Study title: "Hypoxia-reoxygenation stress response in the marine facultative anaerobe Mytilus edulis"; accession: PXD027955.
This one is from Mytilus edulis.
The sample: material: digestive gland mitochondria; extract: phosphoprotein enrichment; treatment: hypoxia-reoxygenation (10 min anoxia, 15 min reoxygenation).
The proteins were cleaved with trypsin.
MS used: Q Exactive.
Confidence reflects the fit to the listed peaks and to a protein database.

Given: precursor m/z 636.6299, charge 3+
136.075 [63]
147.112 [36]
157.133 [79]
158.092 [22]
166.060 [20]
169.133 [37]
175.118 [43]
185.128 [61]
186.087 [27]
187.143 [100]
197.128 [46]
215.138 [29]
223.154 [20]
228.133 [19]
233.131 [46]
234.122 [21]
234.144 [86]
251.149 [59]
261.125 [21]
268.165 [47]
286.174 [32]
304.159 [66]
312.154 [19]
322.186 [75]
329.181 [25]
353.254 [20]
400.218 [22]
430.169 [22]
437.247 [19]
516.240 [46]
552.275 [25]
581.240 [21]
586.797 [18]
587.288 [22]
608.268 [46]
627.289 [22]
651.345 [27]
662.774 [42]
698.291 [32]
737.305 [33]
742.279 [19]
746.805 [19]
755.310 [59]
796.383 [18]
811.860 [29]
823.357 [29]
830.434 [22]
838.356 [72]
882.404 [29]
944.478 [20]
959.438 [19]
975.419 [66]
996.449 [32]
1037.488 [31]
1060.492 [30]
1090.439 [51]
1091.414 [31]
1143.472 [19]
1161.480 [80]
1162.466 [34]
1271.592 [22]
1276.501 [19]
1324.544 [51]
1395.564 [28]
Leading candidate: LATLNAYADHTEMQN[Deamidated]SK
Est. probability: 85%
Could also be: LATLNAYADHTEMQ[Deamidated]NSK [15%]
Elemental formula: C80H126N22O30S | Precursor mass error: -2.7 ppm | Explained intensity: 57% | Backbone bonds with an ion: 13 of 16 | Source protein: Uncharacterized protein (MEDL_41114, A0A8S3TCP7) | Residues: 279-295 | Protein's organism: Mytilus edulis | Measured neutral mass: 1906.868 Da | Order not fixed by the main ion series: L1-A2, M13-N15
Peak identities for the first candidate:
  136.075 Y immonium
  147.112 y1
  157.133 a2
  158.092 int(NA-CO)
  185.128 b2
  186.087 int(NA)
  187.143 int(TL-CO)
  197.128 int(TL-H2O)
  215.138 int(TL)
  228.133 int(LN)
  234.144 y2
  268.165 b3-H2O
  286.174 b3
  329.181 int(TLN)
  400.218 int(ATLN)
  581.240 y10^2
  608.268 y5
  662.774 y11^2
  698.291 y12^2
  737.305 y6
  746.805 y13-NH3^2
  755.310 y13^2
  811.860 y14^2
  838.356 y7
  975.419 y8
  1090.439 y9
  1143.472 y10-H2O
  1161.480 y10
  1324.544 y11
  1395.564 y12